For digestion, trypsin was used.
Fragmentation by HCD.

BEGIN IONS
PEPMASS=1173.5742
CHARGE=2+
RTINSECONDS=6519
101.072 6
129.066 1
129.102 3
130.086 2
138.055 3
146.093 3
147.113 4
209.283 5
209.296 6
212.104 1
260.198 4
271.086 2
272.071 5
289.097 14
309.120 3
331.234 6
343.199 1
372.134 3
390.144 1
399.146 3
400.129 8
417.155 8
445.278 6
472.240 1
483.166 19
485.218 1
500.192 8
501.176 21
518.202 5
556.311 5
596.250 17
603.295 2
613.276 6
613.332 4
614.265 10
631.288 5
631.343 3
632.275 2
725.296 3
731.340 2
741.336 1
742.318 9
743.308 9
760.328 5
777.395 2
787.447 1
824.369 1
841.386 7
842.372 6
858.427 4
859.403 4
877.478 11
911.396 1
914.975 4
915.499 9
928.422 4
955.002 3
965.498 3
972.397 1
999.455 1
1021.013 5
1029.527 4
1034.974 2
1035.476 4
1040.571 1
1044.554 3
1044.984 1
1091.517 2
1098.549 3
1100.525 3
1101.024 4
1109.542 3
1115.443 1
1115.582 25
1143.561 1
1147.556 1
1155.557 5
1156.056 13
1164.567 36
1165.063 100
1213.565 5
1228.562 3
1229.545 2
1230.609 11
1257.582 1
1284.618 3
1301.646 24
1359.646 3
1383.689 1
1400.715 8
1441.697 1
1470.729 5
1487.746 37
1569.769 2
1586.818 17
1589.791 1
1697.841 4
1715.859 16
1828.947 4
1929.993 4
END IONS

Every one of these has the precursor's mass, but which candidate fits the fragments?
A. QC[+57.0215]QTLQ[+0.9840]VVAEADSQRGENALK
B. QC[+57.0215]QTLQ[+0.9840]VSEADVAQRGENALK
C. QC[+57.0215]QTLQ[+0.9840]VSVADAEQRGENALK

QC[+57.0215]QTLQ[+0.9840]VSVADAEQRGENALK, labeled C. Matches among the b and y ions: 24 for A, 25 for B and 29 for C.

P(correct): 99%
Peaks accounted for:
a1 101.072
y1-H2O 129.102
y1-NH3 130.086
y1 147.113
y2 260.198
b2-H2O 271.086
b2-NH3 272.071
b2 289.097
y3 331.234
internal QTL 343.199
internal C[+57.0215]QT-H2O 372.134
internal C[+57.0215]QT 390.144
b3-H2O 399.146
b3-NH3 400.129
b3 417.155
y4 445.278
internal QTLQ[+0.9840] 472.240
b4-H2O 500.192
b4-NH3 501.176
b4 518.202
y5-H2O 556.311
a5 603.295
b5-H2O 613.276
y6-H2O 613.332
b5-NH3 614.265
b5 631.288
y6 631.343
b6-H2O 742.318
b6-NH3 743.308
b6 760.328
y7 787.447
b7-H2O 841.386
b7-NH3 842.372
y16^2 858.427
b7 859.403
y17^2 914.975
y8 915.499
b8-H2O 928.422
y18^2 965.498
b18-H2O^2 999.455
y19-NH3^2 1021.013
y19^2 1029.527
b19-H2O^2 1034.974
y9 1044.554
b20-H2O^2 1091.517
y10-NH3 1098.549
b20^2 1100.525
y20-NH3^2 1101.024
y20^2 1109.542
y10 1115.582
parent-H2O^2 1164.567
parent-NH3^2 1165.063
b11-H2O 1213.565
y11 1230.609
y12-NH3 1284.618
y12 1301.646
y13-NH3 1383.689
y13 1400.715
y14-NH3 1470.729
y14 1487.746
y15 1586.818
y16-H2O 1697.841
y16 1715.859
y17 1828.947
y18 1929.993